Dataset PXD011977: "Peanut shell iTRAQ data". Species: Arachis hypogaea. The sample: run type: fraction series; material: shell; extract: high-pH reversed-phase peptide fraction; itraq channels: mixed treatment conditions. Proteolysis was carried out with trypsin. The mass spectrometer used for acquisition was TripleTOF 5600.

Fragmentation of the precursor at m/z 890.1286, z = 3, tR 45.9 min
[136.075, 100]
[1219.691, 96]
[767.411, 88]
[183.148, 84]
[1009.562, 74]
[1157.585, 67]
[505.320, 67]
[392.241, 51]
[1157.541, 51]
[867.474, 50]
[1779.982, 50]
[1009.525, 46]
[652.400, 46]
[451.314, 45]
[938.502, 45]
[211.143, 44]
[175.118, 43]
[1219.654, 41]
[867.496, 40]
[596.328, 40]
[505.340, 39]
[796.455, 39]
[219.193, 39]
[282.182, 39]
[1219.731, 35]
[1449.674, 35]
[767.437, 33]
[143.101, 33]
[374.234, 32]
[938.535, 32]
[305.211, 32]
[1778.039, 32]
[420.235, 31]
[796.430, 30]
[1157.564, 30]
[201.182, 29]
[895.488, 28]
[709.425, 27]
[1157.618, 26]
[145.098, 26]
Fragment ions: 175.118 -> y1; 596.328 -> y5; 796.430 -> y7; 867.474 -> y8; 938.502 -> y9; 1009.562 -> y10; 1219.691 -> y12; 392.241 -> b1; 505.320 -> b2; 652.400 -> b3; 767.437 -> b4; 895.488 -> b5; 1157.585 -> b7; 1449.674 -> b9; 183.148 -> internal PI-CO; 211.143 -> internal PI; 282.182 -> internal PIA; 136.075 -> immonium Y; 305.211 -> cleaved tag
Leading candidate: [+304.2054]-SIFDQFDYEPIAAASLGQVHR, probability 99%
PTMs: an iTRAQ 8-plex tag on the N-terminus
Molecular formula: C114[13C]7H182N31[15N]O36
Cleavages seen: 13 of 20
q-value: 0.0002
Neutral mass: 2667.364 Da
Residues the ladder does not order: F6-D7, Y8-E9, P10-I11, S15-L16, G17-H20